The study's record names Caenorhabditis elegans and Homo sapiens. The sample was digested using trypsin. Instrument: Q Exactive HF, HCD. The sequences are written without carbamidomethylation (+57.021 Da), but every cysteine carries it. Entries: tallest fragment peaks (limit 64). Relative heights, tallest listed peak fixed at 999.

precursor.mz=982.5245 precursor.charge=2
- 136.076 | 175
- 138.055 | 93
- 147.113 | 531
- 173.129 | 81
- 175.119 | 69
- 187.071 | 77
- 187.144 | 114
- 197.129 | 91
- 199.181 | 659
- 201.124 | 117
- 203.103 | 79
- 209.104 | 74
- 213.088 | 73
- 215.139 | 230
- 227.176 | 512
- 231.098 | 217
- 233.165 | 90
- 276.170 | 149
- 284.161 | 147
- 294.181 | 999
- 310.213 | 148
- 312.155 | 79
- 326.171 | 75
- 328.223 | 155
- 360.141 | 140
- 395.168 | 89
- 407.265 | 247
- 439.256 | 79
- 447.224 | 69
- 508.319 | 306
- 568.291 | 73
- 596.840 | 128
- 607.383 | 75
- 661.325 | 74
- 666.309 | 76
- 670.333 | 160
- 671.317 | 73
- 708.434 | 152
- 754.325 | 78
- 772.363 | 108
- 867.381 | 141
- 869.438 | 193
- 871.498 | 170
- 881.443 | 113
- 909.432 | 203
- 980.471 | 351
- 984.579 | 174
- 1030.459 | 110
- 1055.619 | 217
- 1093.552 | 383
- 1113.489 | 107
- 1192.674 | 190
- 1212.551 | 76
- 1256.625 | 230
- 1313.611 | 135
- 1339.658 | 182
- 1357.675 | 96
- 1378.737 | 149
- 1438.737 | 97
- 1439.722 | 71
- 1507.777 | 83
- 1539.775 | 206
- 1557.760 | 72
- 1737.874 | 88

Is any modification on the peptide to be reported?
No, none to report.

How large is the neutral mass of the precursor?
The neutral mass is 1963.034 Da, from (m/z − 1.00728) × 2.

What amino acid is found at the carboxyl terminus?
K (lysine).

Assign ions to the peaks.
147.113 -> y1 +K, 294.181 -> y2 +F, 407.265 -> y3 +L, 508.319 -> y4 +T, 607.383 -> y5 +V, 708.434 -> y6 +T, 871.498 -> y7 +Y, 984.579 -> y8 +L, 1055.619 -> y9 +A, 1192.674 -> y10 +H, 596.840 -> y10(2+), 1378.737 -> y12 +GE, 1507.777 -> y13 +E, 1737.874 -> y15 +TE, 869.438 -> y15(2+), 227.176 -> b2 +LL, 328.223 -> b3 +T, 909.432 -> b8, 980.471 -> b9 +A, 1093.552 -> b10 +L, 1256.625 -> b11 +Y, 1357.675 -> b12 +T, 276.170 -> y2-H2O, 310.213 -> b3-H2O, 439.256 -> b4-H2O, 1339.658 -> b12-H2O, 670.333 -> b12-H2O(2+), 1539.775 -> b14-H2O, 199.181 -> a2, 881.443 -> a8, 173.129 -> internal TV-CO, 187.071 -> internal EG, 187.144 -> internal LT-CO, 197.129 -> internal LT-H2O, 201.124 -> internal TV, 203.103 -> internal TE-CO, 209.104 -> internal HA, 213.088 -> internal TE-H2O, 215.139 -> internal LT, 231.098 -> internal TE, 360.141 -> internal TEE, 395.168 -> internal GEHA, 136.076 -> Imm-Y

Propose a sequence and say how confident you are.
LLTEEGEHALYTVTLFK
Estimated probability: 99%